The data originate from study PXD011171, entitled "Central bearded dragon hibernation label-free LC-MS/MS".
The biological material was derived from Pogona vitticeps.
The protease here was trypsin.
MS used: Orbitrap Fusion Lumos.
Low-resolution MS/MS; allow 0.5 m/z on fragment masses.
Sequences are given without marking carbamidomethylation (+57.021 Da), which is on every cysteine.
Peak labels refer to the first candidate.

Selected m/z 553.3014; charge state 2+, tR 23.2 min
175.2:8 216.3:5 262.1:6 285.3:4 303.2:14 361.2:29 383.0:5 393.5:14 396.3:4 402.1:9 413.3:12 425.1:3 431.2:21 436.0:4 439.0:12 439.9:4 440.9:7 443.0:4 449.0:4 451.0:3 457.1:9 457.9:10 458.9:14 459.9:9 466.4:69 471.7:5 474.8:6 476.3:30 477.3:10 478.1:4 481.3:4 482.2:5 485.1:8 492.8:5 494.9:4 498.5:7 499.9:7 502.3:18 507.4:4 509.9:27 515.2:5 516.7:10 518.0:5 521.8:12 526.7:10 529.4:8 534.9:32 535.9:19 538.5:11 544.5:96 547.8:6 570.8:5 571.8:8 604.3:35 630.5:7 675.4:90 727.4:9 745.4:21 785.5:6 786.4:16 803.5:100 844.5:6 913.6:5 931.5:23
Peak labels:
262.1 → y2
361.2 → y3
476.3 → y4
604.3 → y5
675.4 → y6
803.5 → y7
509.9 → y9++
303.2 → b3
431.2 → b4
502.3 → b5
630.5 → b6
745.4 → b7
844.5 → b8
785.5 → y7-H2O
786.4 → y7-NH3
285.3 → b3-H2O
413.3 → b4-H2O
727.4 → b7-H2O
466.4 → y8++ or b9++
931.5 → y8 or b9
544.5 → precursor-H2O++
477.3 → y4 13C
Leading candidate: SSKQAKDVSR (99%)
Modified residues: none
Chemical formula: C44H80N16O17
Calculated mass: 1104.5887 Da
Explained intensity: 67%
Bond coverage: 7 of 9
Source protein: Clathrin light chain (CLTA, A0A6J0TFA1)
Location: 224-233
Taxon: Pogona vitticeps
Precursor neutral mass: 1104.588 Da
Residues whose order the peaks leave open: S2-K3, S9-R10